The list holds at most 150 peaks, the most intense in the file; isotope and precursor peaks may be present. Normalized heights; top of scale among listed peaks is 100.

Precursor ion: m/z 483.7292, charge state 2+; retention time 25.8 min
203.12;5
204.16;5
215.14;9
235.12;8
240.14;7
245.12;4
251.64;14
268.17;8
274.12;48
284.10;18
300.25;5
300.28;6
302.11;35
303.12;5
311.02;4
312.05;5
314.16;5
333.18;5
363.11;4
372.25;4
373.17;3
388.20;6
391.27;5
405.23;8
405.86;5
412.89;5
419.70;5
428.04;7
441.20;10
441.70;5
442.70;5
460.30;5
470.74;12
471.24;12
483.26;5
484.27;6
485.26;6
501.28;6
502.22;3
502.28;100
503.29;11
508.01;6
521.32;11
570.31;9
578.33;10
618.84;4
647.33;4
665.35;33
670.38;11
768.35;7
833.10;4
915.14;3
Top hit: DWYPHSR[Label:13C(6)]
Estimated probability: 0.95
PTMs: a heavy SILAC label on R7; Molecular formula: C38[13C]6H57N13O12; Monoisotopic mass: 965.4451 Da; Explained intensity: 58%; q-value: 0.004
Peak identities: y2 268.17, y3 405.23, y4 502.28, y4^2 251.64, y5 665.35, y5^2 333.18, b2 302.11, y3-NH3 388.20, y4-H2O 484.27, y5-H2O 647.33, b2-H2O 284.10, a2 274.12, int PH 235.12, b2 iso1 303.12, y4 iso1 503.29

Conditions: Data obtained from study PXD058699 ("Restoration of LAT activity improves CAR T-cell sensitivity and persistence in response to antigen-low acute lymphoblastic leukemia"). The sample comes from Homo sapiens. Proteolysis was carried out with trypsin. For these measurements the instrument was Q Exactive HF-X and fragmentation was done by HCD.